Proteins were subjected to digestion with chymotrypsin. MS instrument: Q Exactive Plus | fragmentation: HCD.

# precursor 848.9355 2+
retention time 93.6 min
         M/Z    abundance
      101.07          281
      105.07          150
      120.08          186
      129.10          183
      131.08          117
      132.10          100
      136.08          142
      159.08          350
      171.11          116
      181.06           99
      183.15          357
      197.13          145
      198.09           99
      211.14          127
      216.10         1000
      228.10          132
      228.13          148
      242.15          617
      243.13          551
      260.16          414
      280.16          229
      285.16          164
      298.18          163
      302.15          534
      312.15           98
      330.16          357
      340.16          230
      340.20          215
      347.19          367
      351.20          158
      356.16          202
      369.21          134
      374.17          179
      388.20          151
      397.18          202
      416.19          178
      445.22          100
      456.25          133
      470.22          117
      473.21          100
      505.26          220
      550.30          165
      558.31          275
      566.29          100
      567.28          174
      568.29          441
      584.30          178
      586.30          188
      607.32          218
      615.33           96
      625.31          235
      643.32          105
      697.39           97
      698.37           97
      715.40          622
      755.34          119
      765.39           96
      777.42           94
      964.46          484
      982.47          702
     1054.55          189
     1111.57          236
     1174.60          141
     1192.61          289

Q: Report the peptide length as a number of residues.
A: The peptide has 19 residues.

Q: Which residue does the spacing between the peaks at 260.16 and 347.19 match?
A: They sit 87.03 apart, and that matches serine (S) (residue mass 87.03).

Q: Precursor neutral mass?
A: 1695.856 Da = 2 × (m/z − 1.00728).

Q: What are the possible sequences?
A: GGIGMGLGPGGQPISASQL (99%)

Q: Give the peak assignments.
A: 216.10 (SQ internal), 982.47 (b12), 715.40 (y7), 242.15 (y2-H2O), 243.13 (y2-NH3), 964.46 (b12-H2O), 568.29 (b7-H2O), 260.16 (y2), 347.19 (y3), 330.16 (y3-NH3), 183.15 (PI-CO internal), 159.08 (SA internal), 1192.61 (b14), 101.07 (imm Q), 558.31 (a7), 1111.57 (y12), 625.31 (b8-H2O), 340.16 (PGGQ internal), 280.16 (PIS-H2O internal), 505.26 (y5), 1054.55 (y11), 586.30 (b7), 374.17 (SASQ internal), 584.30 (PISASQ internal), 416.19 (b5), 550.30 (PGGQPI internal), 285.16 (b4), 298.18 (PIS internal), 388.20 (a5), 228.13 (b3), 1174.60 (b14-H2O), 369.21 (PISA internal), 211.14 (PI internal), 131.08 (SA-CO internal), 171.11 (GI internal), 643.32 (b8), 445.22 (a6), 132.10 (y1), 473.21 (b6), 198.09 (SQ-H2O internal), 697.39 (y7-H2O), 698.37 (y7-NH3), 615.33 (a8)

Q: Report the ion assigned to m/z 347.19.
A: Ion: y3. m/z: 347.19. Corresponds to the last 3 residues (SQL), charge 1+.